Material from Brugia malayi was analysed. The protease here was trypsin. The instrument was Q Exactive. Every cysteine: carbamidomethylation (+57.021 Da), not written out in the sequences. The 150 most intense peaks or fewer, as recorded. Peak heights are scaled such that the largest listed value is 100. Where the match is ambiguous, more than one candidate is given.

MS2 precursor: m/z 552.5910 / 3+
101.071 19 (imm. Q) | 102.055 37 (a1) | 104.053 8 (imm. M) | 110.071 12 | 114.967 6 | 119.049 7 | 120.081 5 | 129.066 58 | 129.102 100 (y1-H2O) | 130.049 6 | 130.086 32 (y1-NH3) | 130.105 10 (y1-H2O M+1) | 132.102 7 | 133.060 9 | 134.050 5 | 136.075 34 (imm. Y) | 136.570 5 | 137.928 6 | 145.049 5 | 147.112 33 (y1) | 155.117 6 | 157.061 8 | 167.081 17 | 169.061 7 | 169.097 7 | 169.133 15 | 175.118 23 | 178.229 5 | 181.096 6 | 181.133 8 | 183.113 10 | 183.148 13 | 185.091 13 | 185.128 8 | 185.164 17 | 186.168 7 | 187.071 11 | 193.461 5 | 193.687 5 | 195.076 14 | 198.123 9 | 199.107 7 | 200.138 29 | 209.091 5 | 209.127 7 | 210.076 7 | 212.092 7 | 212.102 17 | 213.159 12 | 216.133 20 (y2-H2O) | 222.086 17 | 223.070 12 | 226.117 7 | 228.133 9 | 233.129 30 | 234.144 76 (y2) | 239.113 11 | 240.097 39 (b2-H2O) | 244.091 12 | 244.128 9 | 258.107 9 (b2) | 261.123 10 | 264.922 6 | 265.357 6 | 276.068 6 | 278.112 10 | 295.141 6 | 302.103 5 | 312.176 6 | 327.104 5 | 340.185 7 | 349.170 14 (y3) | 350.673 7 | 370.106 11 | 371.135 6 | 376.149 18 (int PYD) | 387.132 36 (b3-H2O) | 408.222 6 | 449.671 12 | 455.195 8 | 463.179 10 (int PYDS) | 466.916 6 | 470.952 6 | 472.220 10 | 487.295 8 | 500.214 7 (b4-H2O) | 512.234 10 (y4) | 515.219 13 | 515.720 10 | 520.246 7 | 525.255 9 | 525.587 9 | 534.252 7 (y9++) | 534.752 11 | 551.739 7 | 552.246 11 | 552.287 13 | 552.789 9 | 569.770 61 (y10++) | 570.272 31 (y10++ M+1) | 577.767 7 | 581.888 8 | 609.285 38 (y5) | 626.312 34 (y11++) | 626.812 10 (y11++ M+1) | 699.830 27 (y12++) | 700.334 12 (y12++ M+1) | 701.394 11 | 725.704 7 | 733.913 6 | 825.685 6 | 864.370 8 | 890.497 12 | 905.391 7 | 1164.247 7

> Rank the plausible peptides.
EQM(ox)IADQSKPYDSK [0.99]

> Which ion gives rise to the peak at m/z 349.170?
The peak at m/z 349.170 is y3: the last 3 residues (DSK), charge 1+.

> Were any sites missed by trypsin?
No site was missed.